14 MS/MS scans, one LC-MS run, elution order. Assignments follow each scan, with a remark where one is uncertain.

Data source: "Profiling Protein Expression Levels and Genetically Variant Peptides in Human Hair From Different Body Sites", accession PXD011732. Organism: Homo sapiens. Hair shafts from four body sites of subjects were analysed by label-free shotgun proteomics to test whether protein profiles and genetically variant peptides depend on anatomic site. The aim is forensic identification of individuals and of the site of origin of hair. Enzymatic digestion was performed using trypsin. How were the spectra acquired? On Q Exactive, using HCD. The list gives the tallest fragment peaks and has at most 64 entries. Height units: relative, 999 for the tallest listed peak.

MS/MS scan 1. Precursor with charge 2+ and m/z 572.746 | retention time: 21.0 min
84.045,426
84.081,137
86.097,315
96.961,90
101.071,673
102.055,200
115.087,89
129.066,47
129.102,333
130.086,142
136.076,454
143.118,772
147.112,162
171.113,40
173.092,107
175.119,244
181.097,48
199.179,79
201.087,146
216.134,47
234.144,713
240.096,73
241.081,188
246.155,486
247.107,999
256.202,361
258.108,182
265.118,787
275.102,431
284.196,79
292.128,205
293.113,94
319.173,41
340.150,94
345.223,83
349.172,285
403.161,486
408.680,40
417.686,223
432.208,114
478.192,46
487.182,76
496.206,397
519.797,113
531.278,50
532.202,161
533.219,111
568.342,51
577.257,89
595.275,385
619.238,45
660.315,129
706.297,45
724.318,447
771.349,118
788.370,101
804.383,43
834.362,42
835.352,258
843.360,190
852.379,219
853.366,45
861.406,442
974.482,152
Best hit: EYQEVM[Oxidation]N[Deamidated]SK (confident)
Residues the ladder does not order: E1-Y2
Annotated peaks:
- 84.045: Imm-E-H2O
- 84.081: Imm-K-NH3
- 101.071: Imm-Q
- 102.055: a1
- 129.102: y1-H2O
- 130.086: y1-NH3
- 136.076: Imm-Y
- 147.112: y1
- 216.134: y2-H2O
- 234.144: y2
- 240.096: y4-NH3²⁺
- 258.108: int. QE
- 265.118: a2
- 275.102: b2-H2O
- 292.128: int. YQ
- 293.113: b2
- 349.172: y3
- 403.161: b3-H2O
- 417.686: y7-H2O²⁺
- 432.208: y4-CH4SO
- 478.192: y4-H2O
- 496.206: y4
- 531.278: y5-CH4SO
- 532.202: b4-H2O
- 595.275: y5
- 660.315: y6-CH4SO
- 724.318: y6
- 834.362: y7-H2O
- 835.352: y7-NH3
- 852.379: y7

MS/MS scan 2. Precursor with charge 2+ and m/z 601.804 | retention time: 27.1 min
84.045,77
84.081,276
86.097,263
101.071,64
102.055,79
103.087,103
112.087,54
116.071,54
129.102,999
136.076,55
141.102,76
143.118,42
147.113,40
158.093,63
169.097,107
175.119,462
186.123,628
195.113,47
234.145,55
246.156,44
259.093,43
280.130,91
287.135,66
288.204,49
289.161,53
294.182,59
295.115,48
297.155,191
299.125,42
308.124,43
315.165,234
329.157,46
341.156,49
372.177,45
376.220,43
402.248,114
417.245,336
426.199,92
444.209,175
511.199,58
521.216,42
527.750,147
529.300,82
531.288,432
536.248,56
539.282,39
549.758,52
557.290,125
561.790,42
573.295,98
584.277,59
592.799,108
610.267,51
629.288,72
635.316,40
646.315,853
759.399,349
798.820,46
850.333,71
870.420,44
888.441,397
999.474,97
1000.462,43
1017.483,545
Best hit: GKEEELQDVR (probable)
Residues the ladder does not order: E5-V9
Annotated peaks:
- 84.045: Imm-E-H2O
- 84.081: Imm-K-NH3
- 86.097: Imm-L/I
- 101.071: Imm-Q
- 102.055: Imm-E
- 112.087: Imm-R-NH3
- 158.093: y1-NH3
- 169.097: b2-NH3
- 175.119: y1
- 186.123: b2
- 259.093: int. EE
- 297.155: b3-H2O
- 315.165: b3
- 372.177: int. EEL
- 426.199: b4-H2O
- 444.209: b4
- 573.295: y9²⁺
- 592.799: p-H2O²⁺
- 759.399: y6
- 888.441: y7
- 999.474: y8-H2O
- 1000.462: y8-NH3
- 1017.483: y8

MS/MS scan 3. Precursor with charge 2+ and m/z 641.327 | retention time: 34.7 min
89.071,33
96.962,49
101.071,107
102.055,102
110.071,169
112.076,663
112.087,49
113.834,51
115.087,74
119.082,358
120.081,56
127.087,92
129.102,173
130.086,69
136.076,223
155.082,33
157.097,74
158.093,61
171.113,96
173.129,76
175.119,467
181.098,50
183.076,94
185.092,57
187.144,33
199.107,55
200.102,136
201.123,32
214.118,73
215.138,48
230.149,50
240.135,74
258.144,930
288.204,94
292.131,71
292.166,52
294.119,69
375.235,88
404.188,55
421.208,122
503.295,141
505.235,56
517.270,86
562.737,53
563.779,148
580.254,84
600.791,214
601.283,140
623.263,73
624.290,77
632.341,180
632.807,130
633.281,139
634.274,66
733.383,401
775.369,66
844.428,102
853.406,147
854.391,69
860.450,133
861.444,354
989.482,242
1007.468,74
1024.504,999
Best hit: TK[Formyl]YQTEQSLR (likely); or [Formyl]-TKYQTEQSLR (unlikely)
The site of the modification is ambiguous.
Taxon: Homo sapiens
Annotated peaks under the best match:
- 101.071: Imm-Q
- 102.055: Imm-E
- 112.087: Imm-R-NH3
- 136.076: Imm-Y
- 158.093: y1-NH3
- 173.129: int. SL-CO
- 175.119: y1
- 201.123: int. SL
- 230.149: a2
- 240.135: b2-H2O
- 258.144: b2
- 288.204: y2
- 292.131: int. YQ
- 375.235: y3
- 404.188: b3-NH3
- 421.208: b3
- 503.295: y4
- 632.341: y5
- 632.807: p-NH3²⁺
- 633.281: b5-NH3
- 733.383: y6
- 861.444: y7
- 1007.468: y8-NH3
- 1024.504: y8

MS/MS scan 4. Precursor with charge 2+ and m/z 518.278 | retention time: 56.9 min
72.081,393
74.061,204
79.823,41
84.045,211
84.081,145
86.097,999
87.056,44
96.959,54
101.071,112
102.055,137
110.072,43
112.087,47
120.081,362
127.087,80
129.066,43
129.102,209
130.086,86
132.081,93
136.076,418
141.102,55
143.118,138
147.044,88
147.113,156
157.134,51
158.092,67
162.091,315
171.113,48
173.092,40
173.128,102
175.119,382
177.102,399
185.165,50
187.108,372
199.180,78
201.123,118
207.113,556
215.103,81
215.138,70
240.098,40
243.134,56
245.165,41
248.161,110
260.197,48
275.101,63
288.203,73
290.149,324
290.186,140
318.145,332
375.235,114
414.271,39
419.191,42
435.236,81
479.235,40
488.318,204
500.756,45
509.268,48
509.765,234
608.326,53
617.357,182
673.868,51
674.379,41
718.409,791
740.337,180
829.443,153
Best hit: [Delta:H(2)C(2)]-YQTELSLR (probable)
Taxon: Homo sapiens; Residues the ladder does not order: Y1-Q2
Annotated peaks:
- 74.061: Imm-T
- 84.045: Imm-E-H2O
- 86.097: Imm-L/I
- 101.071: Imm-Q
- 102.055: Imm-E
- 112.087: Imm-R-NH3
- 136.076: Imm-Y
- 158.092: y1-NH3
- 162.091: a1
- 173.128: int. LS-CO
- 175.119: y1
- 201.123: int. LS
- 215.138: int. EL-CO
- 243.134: int. EL
- 288.203: y2
- 290.149: a2
- 318.145: b2
- 375.235: y3
- 419.191: b3
- 488.318: y4
- 509.268: p-H2O²⁺
- 509.765: p-NH3²⁺
- 617.357: y5
- 718.409: y6
- 829.443: y7-NH3

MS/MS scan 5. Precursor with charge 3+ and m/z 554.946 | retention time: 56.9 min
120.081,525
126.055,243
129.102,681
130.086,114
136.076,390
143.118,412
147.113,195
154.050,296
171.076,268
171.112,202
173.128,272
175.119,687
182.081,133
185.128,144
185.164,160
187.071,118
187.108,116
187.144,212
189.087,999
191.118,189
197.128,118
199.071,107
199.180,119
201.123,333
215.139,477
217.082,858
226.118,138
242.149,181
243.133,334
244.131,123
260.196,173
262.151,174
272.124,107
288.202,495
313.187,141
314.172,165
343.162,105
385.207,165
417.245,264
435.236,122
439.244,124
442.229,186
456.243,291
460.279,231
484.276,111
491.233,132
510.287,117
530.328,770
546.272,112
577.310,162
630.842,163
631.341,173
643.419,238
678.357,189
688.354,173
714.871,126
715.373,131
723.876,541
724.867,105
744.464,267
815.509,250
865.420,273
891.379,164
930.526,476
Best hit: SEADSDKN[Deamidated]ATILELR (confident)
Taxon: Homo sapiens; Residues the ladder does not order: S1-E2, S5-K7, N8-A9
Annotated peaks:
- 175.119: y1
- 189.087: a2
- 199.071: b2-H2O
- 217.082: b2
- 288.202: y2
- 417.245: y3
- 530.328: y4
- 630.842: y11²⁺
- 631.341: y11²⁺ M+1
- 643.419: y5
- 688.354: y12²⁺
- 714.871: y13-H2O²⁺
- 715.373: y13-H2O²⁺ M+1
- 723.876: y13²⁺
- 744.464: y6
- 930.526: y8

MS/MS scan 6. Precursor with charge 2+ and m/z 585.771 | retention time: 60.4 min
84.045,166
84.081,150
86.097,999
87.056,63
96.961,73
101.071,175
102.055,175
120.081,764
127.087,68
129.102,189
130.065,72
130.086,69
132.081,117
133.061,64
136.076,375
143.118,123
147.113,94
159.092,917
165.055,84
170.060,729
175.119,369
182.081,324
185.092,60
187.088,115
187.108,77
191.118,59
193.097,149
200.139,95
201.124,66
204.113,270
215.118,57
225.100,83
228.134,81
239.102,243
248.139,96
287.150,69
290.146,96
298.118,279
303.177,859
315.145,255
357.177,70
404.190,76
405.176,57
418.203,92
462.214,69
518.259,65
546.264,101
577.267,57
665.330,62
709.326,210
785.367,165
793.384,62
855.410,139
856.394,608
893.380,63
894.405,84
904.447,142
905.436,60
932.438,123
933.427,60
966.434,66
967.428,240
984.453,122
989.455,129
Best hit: WQFYQN[Deamidated]QR (probable)
Taxon: Homo sapiens; Residues the ladder does not order: none
Annotated peaks:
- 84.045: Imm-Q-NH3
- 101.071: Imm-Q
- 120.081: Imm-F
- 136.076: Imm-Y
- 159.092: Imm-W
- 175.119: y1
- 287.150: a2
- 298.118: b2-NH3
- 303.177: y2
- 315.145: b2
- 418.203: y3
- 462.214: b3
- 546.264: y4
- 709.326: y5
- 856.394: y6
- 967.428: y7-NH3
- 984.453: y7

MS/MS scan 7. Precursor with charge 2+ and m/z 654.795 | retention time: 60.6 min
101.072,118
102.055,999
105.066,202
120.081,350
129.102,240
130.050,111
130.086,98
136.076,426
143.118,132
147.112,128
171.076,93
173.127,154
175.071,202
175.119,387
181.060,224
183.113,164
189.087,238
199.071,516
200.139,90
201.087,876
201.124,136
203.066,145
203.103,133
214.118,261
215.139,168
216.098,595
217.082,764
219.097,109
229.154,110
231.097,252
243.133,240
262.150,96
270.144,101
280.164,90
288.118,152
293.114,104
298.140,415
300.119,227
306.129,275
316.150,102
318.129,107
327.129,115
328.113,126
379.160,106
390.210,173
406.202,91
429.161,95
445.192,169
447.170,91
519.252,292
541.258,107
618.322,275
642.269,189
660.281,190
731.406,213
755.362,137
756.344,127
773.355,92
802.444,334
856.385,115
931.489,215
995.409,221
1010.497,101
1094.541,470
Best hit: DSLENTLTESEA (confident)
Residues the ladder does not order: D1-S2, N5-T6, L7-E9, E11-A12
Annotated peaks:
- 102.055: Imm-E
- 175.071: a2
- 201.087: y2-H2O
- 203.066: b2
- 219.097: y2
- 288.118: y3-H2O
- 298.140: b3-H2O
- 300.119: int. TES-H2O
- 306.129: y3
- 316.150: b3
- 318.129: int. TES
- 445.192: b4
- 447.170: int. TESE
- 642.269: b6-H2O
- 660.281: b6
- 755.362: b7-H2O
- 756.344: b7-NH3

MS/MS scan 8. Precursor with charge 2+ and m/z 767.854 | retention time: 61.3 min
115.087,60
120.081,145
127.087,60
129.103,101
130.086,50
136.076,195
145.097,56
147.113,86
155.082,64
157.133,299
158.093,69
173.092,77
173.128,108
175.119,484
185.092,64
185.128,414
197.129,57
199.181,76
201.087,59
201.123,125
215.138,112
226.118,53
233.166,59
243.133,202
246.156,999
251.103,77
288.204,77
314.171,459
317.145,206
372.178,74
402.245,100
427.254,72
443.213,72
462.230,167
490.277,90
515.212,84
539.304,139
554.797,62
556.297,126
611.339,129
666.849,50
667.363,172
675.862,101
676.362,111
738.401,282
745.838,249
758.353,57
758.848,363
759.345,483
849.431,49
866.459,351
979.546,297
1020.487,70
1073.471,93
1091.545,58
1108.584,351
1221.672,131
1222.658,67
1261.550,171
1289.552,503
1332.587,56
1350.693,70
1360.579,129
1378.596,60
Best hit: no reliable match

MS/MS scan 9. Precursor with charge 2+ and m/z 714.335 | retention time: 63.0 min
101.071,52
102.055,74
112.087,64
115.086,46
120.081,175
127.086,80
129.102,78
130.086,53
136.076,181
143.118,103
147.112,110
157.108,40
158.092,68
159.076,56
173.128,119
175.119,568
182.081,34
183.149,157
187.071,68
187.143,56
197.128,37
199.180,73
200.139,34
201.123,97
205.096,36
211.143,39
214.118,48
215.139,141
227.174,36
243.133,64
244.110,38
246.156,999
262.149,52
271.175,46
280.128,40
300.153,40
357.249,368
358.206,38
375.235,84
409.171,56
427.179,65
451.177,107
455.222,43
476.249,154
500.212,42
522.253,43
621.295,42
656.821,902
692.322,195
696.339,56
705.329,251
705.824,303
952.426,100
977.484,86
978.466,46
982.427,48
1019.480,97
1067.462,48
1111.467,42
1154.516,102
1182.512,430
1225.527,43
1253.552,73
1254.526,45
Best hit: DALESTLAETEAR with a sodium ion in place of a proton (+21.982 Da); the site is not settled (probable)
Taxon: Homo sapiens
Annotated peaks:
- 102.055: Imm-E
- 112.087: Imm-R-NH3
- 157.108: y1-H2O
- 158.092: y1-NH3
- 159.076: a2
- 175.119: y1
- 187.071: b2
- 187.143: int. TL-CO
- 197.128: int. TL-H2O
- 215.139: int. TL
- 246.156: y2
- 300.153: b3
- 451.177: b4
- 476.249: y4
- 621.295: y11²⁺
- 656.821: y12²⁺
- 705.329: p-H2O²⁺
- 705.824: p-NH3²⁺
- 952.426: b9
- 977.484: y9
- 1111.467: y10-NH3
- 1154.516: a11
- 1182.512: b11
- 1253.552: b12

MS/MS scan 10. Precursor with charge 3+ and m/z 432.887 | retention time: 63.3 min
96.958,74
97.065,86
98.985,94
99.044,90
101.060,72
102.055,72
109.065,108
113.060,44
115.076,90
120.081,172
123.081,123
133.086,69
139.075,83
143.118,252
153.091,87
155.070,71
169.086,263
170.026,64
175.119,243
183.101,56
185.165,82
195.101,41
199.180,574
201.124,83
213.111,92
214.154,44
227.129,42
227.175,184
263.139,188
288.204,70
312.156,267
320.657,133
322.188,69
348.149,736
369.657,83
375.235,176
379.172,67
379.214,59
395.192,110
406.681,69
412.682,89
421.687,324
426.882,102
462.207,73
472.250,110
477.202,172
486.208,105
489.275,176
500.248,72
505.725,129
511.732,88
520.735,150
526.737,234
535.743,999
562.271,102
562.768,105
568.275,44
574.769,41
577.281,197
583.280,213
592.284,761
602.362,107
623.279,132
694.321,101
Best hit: LLVESDINSIR with a calcium ion in place of two protons (+37.947 Da) (unlocalised) (probable)
Taxon: Homo sapiens
Annotated peaks:
- 102.055: Imm-E
- 175.119: y1
- 199.180: a2
- 201.124: int. SI
- 227.175: b2
- 288.204: y2
- 369.657: y6-NH3²⁺
- 375.235: y3
- 395.192: y10³⁺
- 412.682: y7-H2O²⁺
- 421.687: y7²⁺
- 426.882: p-H2O³⁺
- 472.250: y4-NH3
- 477.202: y8-H2O²⁺
- 486.208: y8²⁺
- 489.275: y4
- 526.737: y9-H2O²⁺
- 535.743: y9²⁺
- 583.280: y10-H2O²⁺
- 592.284: y10²⁺
- 602.362: y5

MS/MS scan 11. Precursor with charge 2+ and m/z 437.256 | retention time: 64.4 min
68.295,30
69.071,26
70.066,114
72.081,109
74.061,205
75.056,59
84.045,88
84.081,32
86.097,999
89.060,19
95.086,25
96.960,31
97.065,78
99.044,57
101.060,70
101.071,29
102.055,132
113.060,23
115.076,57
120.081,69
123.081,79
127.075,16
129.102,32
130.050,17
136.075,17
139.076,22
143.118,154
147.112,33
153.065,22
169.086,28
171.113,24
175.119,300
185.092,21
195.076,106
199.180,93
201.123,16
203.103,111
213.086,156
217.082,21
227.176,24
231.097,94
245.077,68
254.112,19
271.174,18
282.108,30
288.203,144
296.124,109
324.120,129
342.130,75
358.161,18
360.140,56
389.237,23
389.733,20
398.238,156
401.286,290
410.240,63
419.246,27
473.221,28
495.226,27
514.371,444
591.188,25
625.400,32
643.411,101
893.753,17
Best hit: TEQ[Deamidated]LIIR (confident)
Taxon: Homo sapiens; Residues the ladder does not order: T1-E2
Annotated peaks:
- 74.061: a1
- 84.045: Imm-E-H2O
- 86.097: Imm-L/I
- 102.055: Imm-E
- 175.119: y1
- 199.180: int. LI-CO
- 203.103: a2
- 213.086: b2-H2O
- 227.176: int. LI
- 231.097: b2
- 271.174: y2-NH3
- 288.203: y2
- 342.130: b3-H2O
- 360.140: b3
- 401.286: y3
- 473.221: b4
- 514.371: y4
- 643.411: y5

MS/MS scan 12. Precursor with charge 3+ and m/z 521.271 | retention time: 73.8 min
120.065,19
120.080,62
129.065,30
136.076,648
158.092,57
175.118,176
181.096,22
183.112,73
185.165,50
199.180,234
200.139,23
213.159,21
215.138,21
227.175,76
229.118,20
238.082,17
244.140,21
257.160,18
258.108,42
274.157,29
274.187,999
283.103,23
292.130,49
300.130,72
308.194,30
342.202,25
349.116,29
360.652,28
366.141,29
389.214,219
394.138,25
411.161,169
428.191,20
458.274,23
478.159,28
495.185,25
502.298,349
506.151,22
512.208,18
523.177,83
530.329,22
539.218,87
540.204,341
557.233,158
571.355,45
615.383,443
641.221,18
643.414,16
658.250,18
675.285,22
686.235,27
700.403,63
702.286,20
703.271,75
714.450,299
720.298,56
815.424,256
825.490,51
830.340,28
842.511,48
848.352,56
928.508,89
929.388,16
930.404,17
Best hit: [Carbamidomethyl]-QNQEYQVLLDVR (likely)
Annotated peaks:
- 136.076: Imm-Y
- 158.092: a1
- 175.118: y1
- 185.165: int. VL-CO
- 199.180: int. LL-CO
- 213.159: int. VL
- 227.175: int. LL
- 229.118: int. LD
- 257.160: y2-NH3
- 258.108: int. QE
- 274.187: y2
- 283.103: b2-NH3
- 292.130: int. YQ
- 300.130: b2
- 308.194: y5²⁺
- 342.202: int. LLD
- 389.214: y3
- 411.161: b3-NH3
- 428.191: b3
- 502.298: y4
- 539.218: b4-H2O
- 540.204: b4-NH3
- 557.233: b4
- 615.383: y5
- 702.286: b5-H2O
- 703.271: b5-NH3
- 714.450: y6
- 720.298: b5
- 830.340: b6-H2O
- 842.511: y7
- 848.352: b6

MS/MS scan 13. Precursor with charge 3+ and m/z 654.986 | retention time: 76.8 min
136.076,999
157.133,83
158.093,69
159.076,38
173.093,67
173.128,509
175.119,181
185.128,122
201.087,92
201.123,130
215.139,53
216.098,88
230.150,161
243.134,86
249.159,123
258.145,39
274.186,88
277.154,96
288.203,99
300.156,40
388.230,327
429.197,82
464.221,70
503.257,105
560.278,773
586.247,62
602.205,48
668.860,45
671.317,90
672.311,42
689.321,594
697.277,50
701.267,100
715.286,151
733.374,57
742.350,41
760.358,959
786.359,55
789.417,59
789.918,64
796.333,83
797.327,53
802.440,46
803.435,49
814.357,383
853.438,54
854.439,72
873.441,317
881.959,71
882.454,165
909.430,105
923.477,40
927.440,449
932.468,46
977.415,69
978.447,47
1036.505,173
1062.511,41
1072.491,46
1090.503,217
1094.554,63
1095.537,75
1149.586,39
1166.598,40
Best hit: IN[Deamidated]GDGQEVLYLAEGDNVR (probable)
Taxon: Homo sapiens; Residues the ladder does not order: I1-Q6
Annotated peaks:
- 136.076: Imm-Y
- 157.133: int. LA-CO
- 158.093: y1-NH3
- 173.093: int. AE-CO
- 175.119: y1
- 185.128: int. LA
- 201.087: int. AE
- 201.123: a2
- 249.159: int. LY-CO
- 258.145: a3
- 274.186: y2
- 277.154: int. LY
- 388.230: y3
- 503.257: y4
- 560.278: y5
- 586.247: b6
- 671.317: y6-H2O
- 689.321: y6
- 697.277: b7-H2O
- 715.286: b7
- 742.350: y7-H2O
- 760.358: y7
- 786.359: a8
- 797.327: b8-NH3
- 814.357: b8
- 873.441: y8
- 909.430: b9-H2O
- 927.440: b9
- 1036.505: y9
- 1062.511: a10
- 1072.491: b10-H2O
- 1090.503: b10
- 1149.586: y10

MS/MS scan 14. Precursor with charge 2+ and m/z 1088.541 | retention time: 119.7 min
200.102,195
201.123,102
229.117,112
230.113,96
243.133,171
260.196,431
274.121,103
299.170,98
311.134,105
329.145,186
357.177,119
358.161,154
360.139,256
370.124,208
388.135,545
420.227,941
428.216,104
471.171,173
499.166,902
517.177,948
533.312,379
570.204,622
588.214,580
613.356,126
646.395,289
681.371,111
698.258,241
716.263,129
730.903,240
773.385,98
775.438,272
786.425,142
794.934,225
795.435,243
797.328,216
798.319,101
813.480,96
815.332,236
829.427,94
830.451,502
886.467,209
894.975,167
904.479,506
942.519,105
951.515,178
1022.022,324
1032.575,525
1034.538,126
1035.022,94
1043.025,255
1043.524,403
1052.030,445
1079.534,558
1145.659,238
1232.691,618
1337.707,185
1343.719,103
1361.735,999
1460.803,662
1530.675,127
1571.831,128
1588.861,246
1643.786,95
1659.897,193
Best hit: S[Formyl]DLESQVESLREELIC[Carbamidomethyl]LK (unlikely); or [Formyl]-SDLESQVESLREELIC[Carbamidomethyl]LK (unlikely); or SDLES[Formyl]QVESLREELIC[Carbamidomethyl]LK (unlikely); or SDLESQVES[Formyl]LREELIC[Carbamidomethyl]LK (unlikely)
The site of the modification is ambiguous.
Annotated peaks under the best match:
- 260.196: y2
- 357.177: int. QVE
- 358.161: int. DLE
- 420.227: y3
- 533.312: y4
- 646.395: y5
- 775.438: y6
- 886.467: y7-H2O
- 904.479: y7
- 1022.022: y17-H2O²⁺
- 1079.534: p-H2O²⁺
- 1643.786: b14